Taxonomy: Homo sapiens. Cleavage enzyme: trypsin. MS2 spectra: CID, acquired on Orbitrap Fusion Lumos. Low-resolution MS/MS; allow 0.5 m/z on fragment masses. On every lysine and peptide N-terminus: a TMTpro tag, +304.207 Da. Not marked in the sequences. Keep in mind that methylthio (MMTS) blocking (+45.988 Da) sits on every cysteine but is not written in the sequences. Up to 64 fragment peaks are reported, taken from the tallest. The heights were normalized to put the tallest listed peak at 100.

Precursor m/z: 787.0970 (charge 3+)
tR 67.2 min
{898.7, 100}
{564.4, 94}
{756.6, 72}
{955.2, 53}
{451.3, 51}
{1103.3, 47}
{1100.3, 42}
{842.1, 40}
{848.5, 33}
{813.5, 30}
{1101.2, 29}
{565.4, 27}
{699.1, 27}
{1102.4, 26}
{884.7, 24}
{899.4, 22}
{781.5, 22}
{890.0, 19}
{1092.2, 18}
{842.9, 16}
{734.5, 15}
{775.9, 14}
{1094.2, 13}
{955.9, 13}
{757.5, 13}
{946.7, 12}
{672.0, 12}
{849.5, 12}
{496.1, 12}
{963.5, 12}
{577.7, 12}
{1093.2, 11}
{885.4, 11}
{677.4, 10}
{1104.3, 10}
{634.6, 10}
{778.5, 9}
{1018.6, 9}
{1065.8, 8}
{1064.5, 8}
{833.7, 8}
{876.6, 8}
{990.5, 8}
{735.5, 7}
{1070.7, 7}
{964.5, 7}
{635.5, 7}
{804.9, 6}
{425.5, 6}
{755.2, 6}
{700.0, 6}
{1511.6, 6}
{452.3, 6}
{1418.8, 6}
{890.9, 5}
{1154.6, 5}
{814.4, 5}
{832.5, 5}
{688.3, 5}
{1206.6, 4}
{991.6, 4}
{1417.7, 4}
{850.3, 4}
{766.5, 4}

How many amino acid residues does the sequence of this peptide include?
The peptide is 15 residues long.

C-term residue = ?
Lysine, symbol K.

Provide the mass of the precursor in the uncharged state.
2358.269 Da, the result of (m/z minus 1.00728) times 3.

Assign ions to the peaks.
y_1 +K 451.3; y_2 +I 564.4; y_3 +I 677.4; y_4 +G 734.5; y_5 +N 848.5; y_6 +D 963.5; y_8 +NE 1206.6; b_6 990.5; b_6^2 496.1; b_7^2 +Y 577.7; b_8^2 +N 634.6; b_9^2 +E 699.1; b_10 +D 1511.6; b_10^2 756.6; b_11^2 +N 813.5; b_12^2 +G 842.1; b_13^2 +I 898.7; b_14^2 +I 955.2; y_1 isotope 452.3; y_2 isotope 565.4; y_4 isotope 735.5; y_6 isotope 964.5; b_6 isotope 991.6

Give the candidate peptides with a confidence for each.
RGPCIIYNEDNGIIK
P(correct): 99%